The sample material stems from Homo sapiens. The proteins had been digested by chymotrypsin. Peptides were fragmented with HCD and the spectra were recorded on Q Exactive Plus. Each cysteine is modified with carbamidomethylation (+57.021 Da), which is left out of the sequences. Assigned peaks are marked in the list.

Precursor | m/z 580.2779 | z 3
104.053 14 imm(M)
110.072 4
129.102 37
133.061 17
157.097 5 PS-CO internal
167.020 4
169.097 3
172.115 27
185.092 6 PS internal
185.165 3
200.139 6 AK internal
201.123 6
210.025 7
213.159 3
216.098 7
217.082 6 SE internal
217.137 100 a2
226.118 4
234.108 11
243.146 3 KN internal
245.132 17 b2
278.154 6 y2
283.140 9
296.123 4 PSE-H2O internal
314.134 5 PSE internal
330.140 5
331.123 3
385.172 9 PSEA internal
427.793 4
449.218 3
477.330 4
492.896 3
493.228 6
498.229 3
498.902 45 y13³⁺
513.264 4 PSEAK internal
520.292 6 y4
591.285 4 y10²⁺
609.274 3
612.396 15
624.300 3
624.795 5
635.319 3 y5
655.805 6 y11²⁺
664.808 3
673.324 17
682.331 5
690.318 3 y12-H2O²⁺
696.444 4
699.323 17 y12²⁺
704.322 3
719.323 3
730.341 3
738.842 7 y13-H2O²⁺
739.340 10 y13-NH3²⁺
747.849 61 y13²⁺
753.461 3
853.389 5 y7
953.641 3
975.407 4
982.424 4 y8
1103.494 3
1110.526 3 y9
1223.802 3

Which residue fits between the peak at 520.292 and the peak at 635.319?
It works out to 115.027, which fits aspartate (D) (residue mass 115.027).

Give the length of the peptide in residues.
Residues: 15.

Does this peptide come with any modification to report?
Modifications to report: none.

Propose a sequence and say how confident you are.
MIPSEAKESMDKNKM 99%